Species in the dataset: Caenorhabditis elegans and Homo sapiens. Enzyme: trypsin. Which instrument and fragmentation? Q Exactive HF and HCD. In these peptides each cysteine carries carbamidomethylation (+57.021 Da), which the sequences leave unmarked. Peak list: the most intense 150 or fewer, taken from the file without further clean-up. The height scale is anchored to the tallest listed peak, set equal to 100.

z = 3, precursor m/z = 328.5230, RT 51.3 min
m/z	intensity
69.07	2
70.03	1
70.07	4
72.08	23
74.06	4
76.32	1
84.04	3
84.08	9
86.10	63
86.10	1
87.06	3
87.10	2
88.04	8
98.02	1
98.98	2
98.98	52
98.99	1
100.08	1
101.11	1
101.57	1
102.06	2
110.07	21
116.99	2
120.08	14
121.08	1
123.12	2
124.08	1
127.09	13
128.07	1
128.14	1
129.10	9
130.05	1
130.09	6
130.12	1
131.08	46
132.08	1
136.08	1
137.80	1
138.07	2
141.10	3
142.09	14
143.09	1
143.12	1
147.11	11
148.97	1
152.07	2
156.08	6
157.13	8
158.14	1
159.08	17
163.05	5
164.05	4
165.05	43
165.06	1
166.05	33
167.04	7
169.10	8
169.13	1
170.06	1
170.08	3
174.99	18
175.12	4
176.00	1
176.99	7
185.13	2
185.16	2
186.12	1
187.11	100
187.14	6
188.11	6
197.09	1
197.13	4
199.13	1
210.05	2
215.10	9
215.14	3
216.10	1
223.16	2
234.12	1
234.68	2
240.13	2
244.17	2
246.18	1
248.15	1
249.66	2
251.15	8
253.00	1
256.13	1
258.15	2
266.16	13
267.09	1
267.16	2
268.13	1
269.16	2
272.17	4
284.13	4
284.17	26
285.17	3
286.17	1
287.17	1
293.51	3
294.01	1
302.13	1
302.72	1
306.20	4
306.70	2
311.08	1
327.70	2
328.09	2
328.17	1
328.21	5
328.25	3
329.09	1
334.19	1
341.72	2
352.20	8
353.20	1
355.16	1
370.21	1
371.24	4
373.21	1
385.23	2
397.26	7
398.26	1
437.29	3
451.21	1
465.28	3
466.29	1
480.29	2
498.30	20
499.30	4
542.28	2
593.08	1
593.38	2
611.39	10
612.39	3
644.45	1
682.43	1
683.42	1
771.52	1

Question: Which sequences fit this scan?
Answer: DVSAITLHK, 99%

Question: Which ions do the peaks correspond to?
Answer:
| m/z | ion |
|---|---|
| 187.11 | a2 |
| 86.10 | imm(L/I) |
| 131.08 | internal SA-CO |
| 284.17 | y2 |
| 72.08 | imm(V) |
| 110.07 | imm(H) |
| 498.30 | y4 |
| 159.08 | internal SA |
| 266.16 | y2-H2O |
| 147.11 | y1 |
| 611.39 | y5 |
| 84.08 | imm(K-NH3) |
| 129.10 | y1-H2O |
| 215.10 | b2 |
| 352.20 | internal TLH |
| 88.04 | a1 |
| 157.13 | internal AI-CO |
| 251.15 | internal LH |
| 397.26 | y3 |
| 188.11 | a2 13C |
| 187.14 | internal IT-CO |
| 130.09 | y1-NH3 |
| 306.20 | y5++ |
| 284.13 | b3-H2O |
| 74.06 | y1++ |
| 499.30 | y4 13C |
| 197.13 | internal IT-H2O |
| 612.39 | y5 13C |
| 215.14 | internal IT |
| 285.17 | y2 13C |
| 465.28 | internal ITLH |
| 341.72 | y6++ |
| 593.38 | y5-H2O |
| 87.10 | imm(L/I) 13C |
| 185.13 | internal AI |
| 258.15 | internal VSA |
| 240.13 | internal VSA-H2O |
| 267.16 | y2-H2O 13C |
| 306.70 | y5++ 13C |
| 385.23 | y7++ |
| 223.16 | internal LH-CO |
| 480.29 | y4-H2O |
| 249.66 | y4++ |
| 682.43 | y6 |
| 334.19 | internal TLH-H2O |
| 199.13 | y3++ |
| 355.16 | b4-H2O |
| 398.26 | y3 13C |
| 353.20 | internal TLH 13C |
| 132.08 | internal SA-CO 13C |
| 101.11 | imm(K) |
| 286.17 | internal AIT |
| 302.13 | b3 |
| 197.09 | b2-H2O |
| 683.42 | y6 13C |
| 466.29 | internal ITLH 13C |
| 158.14 | internal AI-CO 13C |

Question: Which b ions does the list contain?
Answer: b2 and b3.

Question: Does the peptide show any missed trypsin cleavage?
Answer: No missed sites.

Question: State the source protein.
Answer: Store-operated calcium entry-associated regulatory factor (CELE_T06D8.9, Q22254, Caenorhabditis elegans), residues 35 to 43.